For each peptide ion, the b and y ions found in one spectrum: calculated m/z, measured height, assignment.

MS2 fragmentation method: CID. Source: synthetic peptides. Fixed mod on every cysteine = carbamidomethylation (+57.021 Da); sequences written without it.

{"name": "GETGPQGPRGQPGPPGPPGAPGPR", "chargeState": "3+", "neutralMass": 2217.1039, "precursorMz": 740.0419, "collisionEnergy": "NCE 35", "msms": [[577.309,1.00,"y(13)++"],[500.272,0.96,"y(11)++"],[1065.507,0.47,"b(11)"],[824.937,0.37,"y(18)++"],[902.484,0.36,"y(10)"],[658.821,0.31,"b(14)++"],[1219.581,0.20,"b(13)"],[748.410,0.18,"y(8)"],[937.449,0.18,"b(10)"],[796.426,0.17,"y(17)++"],[610.294,0.12,"b(13)++"],[999.537,0.10,"y(11)"],[651.357,0.09,"y(7)"],[374.709,0.07,"y(8)++"],[896.940,0.07,"b(20)++"],[966.003,0.07,"y(21)++"],[1153.611,0.07,"y(13)"],[426.246,0.06,"y(4)"],[805.432,0.06,"y(9)"],[1016.527,0.06,"y(22)++"],[707.347,0.05,"b(15)++"],[451.746,0.04,"y(10)++"],[533.257,0.04,"b(11)++"],[581.784,0.04,"b(12)++"],[880.427,0.04,"b(9)"],[1056.558,0.04,"y(12)"],[528.783,0.03,"y(12)++"],[570.252,0.03,"b(6)"],[627.273,0.03,"b(7)"],[641.339,0.03,"y(14)++"],[888.966,0.03,"y(19)++"],[554.305,0.02,"y(6)"],[669.849,0.02,"y(15)++"],[784.384,0.02,"b(17)++"],[497.283,0.01,"y(5)"]]}

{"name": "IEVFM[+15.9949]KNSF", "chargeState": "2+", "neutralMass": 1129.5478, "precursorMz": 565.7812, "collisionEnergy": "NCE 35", "msms": [[888.428,1.00,"y(7)"],[243.134,0.77,"b(2)"],[789.360,0.65,"y(6)"],[483.242,0.62,"b(8)++"],[342.202,0.26,"b(3)"],[878.444,0.22,"b(7)"],[965.476,0.21,"b(8)"],[642.292,0.20,"y(5)"],[444.718,0.19,"y(7)++"],[253.118,0.16,"y(2)"],[495.256,0.15,"y(4)"],[636.306,0.11,"b(5)"],[764.401,0.09,"b(6)"],[166.086,0.07,"y(1)"],[489.271,0.07,"b(4)"],[395.184,0.06,"y(6)++"],[439.726,0.05,"b(7)++"],[1017.471,0.05,"y(8)"],[509.239,0.03,"y(8)++"],[367.161,0.01,"y(3)"]]}

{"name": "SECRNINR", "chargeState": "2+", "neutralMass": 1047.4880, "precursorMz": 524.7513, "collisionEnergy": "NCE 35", "msms": [[416.714,1.00,"y(6)++"],[516.289,0.74,"y(4)"],[874.384,0.14,"b(7)"],[175.119,0.05,"y(1)"],[481.235,0.05,"y(7)++"],[760.341,0.05,"b(6)"],[289.162,0.04,"y(2)"],[647.257,0.04,"b(5)"],[377.113,0.03,"b(3)"],[402.246,0.03,"y(3)"],[533.214,0.03,"b(4)"],[217.082,0.02,"b(2)"],[336.699,0.02,"y(5)++"],[672.390,0.02,"y(5)"],[437.695,0.01,"b(7)++"]]}

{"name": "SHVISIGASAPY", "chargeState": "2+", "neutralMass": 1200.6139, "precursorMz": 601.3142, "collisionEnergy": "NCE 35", "msms": [[279.134,1.00,"y(2)"],[923.495,0.76,"b(10)"],[765.425,0.21,"b(8)"],[565.262,0.12,"y(6)"],[852.457,0.12,"b(9)"],[350.171,0.10,"y(3)"],[437.203,0.10,"y(4)"],[510.777,0.10,"b(11)++"],[637.367,0.07,"b(6)"],[678.346,0.04,"y(7)"],[324.167,0.03,"b(3)"],[524.283,0.03,"b(5)"],[694.388,0.03,"b(7)"],[462.251,0.02,"b(10)++"],[508.240,0.02,"y(5)"],[557.798,0.02,"y(11)++"],[1020.547,0.02,"b(11)"],[878.462,0.01,"y(9)"]]}